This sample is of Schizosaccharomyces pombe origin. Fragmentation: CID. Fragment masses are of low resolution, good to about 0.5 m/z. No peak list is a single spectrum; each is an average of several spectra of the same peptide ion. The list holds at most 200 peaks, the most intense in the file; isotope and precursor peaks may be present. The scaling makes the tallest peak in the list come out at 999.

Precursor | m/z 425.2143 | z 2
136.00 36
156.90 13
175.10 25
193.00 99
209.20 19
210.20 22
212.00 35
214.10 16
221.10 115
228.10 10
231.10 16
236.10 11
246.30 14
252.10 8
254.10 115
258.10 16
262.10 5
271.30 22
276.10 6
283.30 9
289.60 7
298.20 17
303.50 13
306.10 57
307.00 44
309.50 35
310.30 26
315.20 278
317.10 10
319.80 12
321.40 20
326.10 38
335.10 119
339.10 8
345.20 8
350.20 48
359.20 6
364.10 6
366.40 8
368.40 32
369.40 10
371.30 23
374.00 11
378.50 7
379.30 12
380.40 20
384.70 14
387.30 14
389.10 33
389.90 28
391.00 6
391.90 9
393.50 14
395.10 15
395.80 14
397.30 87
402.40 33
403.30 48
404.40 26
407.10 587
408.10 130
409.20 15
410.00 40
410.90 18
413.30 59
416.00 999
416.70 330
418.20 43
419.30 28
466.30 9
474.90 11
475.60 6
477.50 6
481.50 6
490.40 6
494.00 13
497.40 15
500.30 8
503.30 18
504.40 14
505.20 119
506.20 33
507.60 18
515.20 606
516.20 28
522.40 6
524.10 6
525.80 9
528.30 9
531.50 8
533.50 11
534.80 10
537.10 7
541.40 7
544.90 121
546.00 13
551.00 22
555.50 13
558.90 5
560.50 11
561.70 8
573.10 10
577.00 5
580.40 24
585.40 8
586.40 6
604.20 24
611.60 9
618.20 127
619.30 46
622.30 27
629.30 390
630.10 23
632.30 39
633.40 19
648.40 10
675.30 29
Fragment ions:
136.00 → immonium Y
175.10 → y1+
193.00 → a2+
221.10 → b2+
315.20 → y6++
335.10 → b3+
416.00 → parent-H2O++
418.20 → y4+
505.20 → a5+
515.20 → y5+
604.20 → b6+
629.30 → y6+
675.30 → b7+
Peptide candidates: {"GYNPTAAR": "highly likely, 95%"}
PTMs: none
Chemical formula: C36H56N12O12
Explained intensity: 48%
Taxon: Schizosaccharomyces pombe
Order not shown by the fragments: G1-Y2, T5-A6